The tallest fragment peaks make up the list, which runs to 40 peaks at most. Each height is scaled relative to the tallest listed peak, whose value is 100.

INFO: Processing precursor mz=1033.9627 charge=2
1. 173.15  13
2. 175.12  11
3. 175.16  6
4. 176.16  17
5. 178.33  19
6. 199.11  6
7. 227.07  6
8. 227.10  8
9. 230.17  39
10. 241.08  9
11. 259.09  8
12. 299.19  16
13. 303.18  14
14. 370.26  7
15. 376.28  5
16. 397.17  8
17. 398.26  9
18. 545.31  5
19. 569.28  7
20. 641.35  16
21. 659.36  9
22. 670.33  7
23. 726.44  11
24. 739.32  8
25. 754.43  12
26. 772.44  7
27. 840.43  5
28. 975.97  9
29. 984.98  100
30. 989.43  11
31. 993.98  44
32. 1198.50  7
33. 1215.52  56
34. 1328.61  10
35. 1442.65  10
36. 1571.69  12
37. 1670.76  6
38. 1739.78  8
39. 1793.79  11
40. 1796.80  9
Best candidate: [TMT6plex]-S[Phospho]VENLPEC[Methylthio]GITHEQR
Conf.: 99%
Molecular formula: C79[13C]4H137N23[15N]O31PS2
Precursor error: -2.7 ppm
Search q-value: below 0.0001
Order not shown by the fragments: P6-E7, G9-I10, H12-E13
Peak identities: 175.12 -> y1; 199.11 -> internal-PE-CO; 227.10 -> internal-PE; 230.17 -> tag ion; 303.18 -> y2; 397.17 -> b1; 398.26 -> b2-H3PO4; 569.28 -> y4; 641.35 -> b4-H3PO4; 670.33 -> y5; 739.32 -> b4; 754.43 -> b5-H3PO4; 840.43 -> y7; 984.98 -> parent-H3PO4²⁺; 989.43 -> y8; 1198.50 -> y10-NH3; 1215.52 -> y10; 1328.61 -> y11; 1442.65 -> y12; 1571.69 -> y13; 1670.76 -> y14

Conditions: The sample material stems from Mus musculus. The study asks how the natural compound Corylin delays aging in mice, using proteome, phosphoproteome and lysine acetylome profiling of quadriceps, kidney and liver from male and female mice. Young, aged, and aged Corylin-treated mice are compared, with samples multiplexed by TMT 10-plex labeling alongside a pooled reference channel. These runs are the phosphoproteome part. Experimental condition: strain: C57BL/6J; material: quadriceps muscle; extract: TiO2 phosphopeptide enrichment (acetyl-lysine flow-through); sex: female; mixed groups: young, aged, aged + Corylin, pooled reference. Digestion of the proteins employed trypsin. Instrument of acquisition: Orbitrap Fusion Lumos.